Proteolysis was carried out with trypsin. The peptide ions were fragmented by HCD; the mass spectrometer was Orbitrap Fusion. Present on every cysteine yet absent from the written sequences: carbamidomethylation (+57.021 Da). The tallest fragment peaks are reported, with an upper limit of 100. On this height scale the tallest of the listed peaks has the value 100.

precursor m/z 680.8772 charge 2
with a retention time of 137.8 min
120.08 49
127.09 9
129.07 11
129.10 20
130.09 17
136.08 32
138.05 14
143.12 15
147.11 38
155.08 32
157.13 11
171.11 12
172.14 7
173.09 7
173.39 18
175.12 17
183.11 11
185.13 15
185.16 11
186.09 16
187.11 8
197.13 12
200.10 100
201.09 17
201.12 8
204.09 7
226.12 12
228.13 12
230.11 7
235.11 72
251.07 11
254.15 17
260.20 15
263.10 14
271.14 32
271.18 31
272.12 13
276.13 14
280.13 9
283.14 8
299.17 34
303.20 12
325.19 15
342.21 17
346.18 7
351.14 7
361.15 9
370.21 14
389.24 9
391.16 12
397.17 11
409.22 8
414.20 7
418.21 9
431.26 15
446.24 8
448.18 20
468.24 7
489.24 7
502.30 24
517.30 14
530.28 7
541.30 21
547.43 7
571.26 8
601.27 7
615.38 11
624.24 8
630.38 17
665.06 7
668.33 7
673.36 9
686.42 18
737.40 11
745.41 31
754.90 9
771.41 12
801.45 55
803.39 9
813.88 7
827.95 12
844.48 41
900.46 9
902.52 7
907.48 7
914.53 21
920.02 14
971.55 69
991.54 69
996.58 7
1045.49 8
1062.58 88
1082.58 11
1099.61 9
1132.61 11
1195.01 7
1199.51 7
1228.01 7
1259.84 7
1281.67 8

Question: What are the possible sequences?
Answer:
1. GAAVAFVDIQELK | high

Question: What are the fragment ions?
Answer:
b3 200.10
y9 1062.58
y8 991.54
immonium F 120.08
y7 844.48
y1 147.11
b4 299.17
a4 271.18
y6 745.41
y1-H2O 129.10
y1-NH3 130.09
y5 630.38
a5 342.21
y2 260.20
y4 517.30
b5 370.21
b2 129.07
y3 389.24